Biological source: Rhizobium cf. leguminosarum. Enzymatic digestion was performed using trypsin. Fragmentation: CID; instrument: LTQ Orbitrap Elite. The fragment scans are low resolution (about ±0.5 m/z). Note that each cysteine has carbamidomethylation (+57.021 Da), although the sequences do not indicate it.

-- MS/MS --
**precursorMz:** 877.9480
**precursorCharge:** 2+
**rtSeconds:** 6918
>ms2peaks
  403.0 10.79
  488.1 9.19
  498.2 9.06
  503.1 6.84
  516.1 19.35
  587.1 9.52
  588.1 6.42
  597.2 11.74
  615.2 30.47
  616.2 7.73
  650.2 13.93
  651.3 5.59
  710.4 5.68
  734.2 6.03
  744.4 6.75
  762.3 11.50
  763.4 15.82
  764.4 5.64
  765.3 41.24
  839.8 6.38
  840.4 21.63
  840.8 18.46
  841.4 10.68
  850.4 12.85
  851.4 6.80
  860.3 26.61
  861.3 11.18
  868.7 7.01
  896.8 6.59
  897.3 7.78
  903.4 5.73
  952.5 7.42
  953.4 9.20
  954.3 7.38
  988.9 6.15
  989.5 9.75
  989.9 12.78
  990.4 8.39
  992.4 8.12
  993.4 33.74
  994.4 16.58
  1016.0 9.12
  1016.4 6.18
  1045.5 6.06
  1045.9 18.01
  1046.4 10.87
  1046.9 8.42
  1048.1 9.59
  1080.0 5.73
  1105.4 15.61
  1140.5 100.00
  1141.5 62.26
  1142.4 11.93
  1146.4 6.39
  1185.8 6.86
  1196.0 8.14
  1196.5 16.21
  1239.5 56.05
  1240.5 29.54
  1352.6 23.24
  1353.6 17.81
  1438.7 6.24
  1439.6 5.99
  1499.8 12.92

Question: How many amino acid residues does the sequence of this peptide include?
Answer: Residue count: 16.

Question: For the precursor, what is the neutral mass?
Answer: Multiplying (m/z − 1.00728) by 2 gives a neutral mass of 1753.881 Da.

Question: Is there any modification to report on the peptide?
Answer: Modifications to report: none.

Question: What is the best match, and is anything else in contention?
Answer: PSAFLVFDDIFGEVAK
Chance of being right: 90%
Alternatives: none

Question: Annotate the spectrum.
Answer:
ion	m/z
y10	1140.5
y10 M+1	1141.5
y11	1239.5
y9	993.4
b6	615.2
y11 M+1	1240.5
y8-18 or b8-17	860.3
y12	1352.6
b5	516.1
y12 M+1	1353.6
y9 M+1	994.4
y7	763.4
b10	1105.4
y6	650.2
y13	1499.8
b6-18	597.2
b7	762.3
b4	403.0
b5-18	498.2
b9	992.4
b6 M+1	616.2
y5	503.1
b7-18	744.4
b13	1438.7
a7	734.2
b13 M+1	1439.6
y7 M+1	764.4
y6 M+1	651.3

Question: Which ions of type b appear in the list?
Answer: b4, b5, b6, b7, b9, b10 and b13.

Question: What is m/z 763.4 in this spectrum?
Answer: The ion at m/z 763.4 is y7, corresponding to the last 7 residues (IFGEVAK), charge 1+.

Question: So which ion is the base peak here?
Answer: The peak at m/z 1140.5 comes from y10, that is, the last 10 residues (FDDIFGEVAK), charge 1+.

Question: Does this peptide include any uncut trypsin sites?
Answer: None were missed.